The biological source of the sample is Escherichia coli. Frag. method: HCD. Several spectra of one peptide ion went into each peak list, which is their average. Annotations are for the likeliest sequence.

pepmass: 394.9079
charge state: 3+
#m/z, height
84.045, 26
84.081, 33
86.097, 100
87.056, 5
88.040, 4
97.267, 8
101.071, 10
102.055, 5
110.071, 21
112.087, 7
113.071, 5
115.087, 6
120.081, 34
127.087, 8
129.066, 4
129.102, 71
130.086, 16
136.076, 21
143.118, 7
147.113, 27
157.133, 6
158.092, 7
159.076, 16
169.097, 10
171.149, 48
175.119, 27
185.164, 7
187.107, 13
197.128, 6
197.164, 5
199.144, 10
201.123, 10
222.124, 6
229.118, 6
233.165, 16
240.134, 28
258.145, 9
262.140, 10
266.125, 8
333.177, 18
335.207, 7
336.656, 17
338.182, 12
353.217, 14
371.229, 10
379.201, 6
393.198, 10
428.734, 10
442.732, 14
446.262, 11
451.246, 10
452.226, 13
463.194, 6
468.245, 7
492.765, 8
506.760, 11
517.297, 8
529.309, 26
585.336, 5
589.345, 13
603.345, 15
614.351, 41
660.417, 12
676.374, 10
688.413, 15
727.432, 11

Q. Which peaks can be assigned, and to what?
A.
y1 +K 147.113
y2 +D 262.140
y3 +A 333.177
y4 +I 446.262
y5 +A 517.297
y6 +P 614.351
y7 +L 727.432
b2 +VV 199.144
y1-H2O 129.102
y1-NH3 130.086
a2 171.149
int PAIA 353.217
int EKL 371.229
int PAIAD 468.245
imm E-H2O 84.045
imm K-NH3 84.081
imm L/I 86.097
imm D 88.040
imm E 102.055

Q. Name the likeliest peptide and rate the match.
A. VVEKLPAIADK
Confidence: 0.99